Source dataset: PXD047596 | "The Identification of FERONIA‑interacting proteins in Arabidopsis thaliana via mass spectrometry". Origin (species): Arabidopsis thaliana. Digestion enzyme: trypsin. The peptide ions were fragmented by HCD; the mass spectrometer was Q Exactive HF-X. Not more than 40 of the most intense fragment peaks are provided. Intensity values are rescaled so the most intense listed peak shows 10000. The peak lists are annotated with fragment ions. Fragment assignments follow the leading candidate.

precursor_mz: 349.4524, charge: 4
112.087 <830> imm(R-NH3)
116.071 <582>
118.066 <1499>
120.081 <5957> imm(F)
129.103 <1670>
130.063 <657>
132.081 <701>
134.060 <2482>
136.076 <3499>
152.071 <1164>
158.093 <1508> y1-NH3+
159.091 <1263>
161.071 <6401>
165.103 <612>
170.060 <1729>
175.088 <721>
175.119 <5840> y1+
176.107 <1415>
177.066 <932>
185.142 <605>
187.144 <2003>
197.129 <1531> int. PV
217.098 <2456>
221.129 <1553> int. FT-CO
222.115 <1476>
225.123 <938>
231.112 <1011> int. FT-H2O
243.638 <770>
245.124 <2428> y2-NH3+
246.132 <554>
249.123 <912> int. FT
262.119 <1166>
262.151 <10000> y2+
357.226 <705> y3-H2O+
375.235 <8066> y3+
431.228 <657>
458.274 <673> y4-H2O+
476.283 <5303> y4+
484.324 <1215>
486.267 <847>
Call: GIPVFGSLFTLSR selected as M+1
Posterior probability: 0.90
Competing matches: -
Mods: none
Chemical formula: C66H104N16O17
Monoisotopic mass: 1392.7765 Da
Bond coverage: 4 of 12
Order not shown by the fragments: G1-F9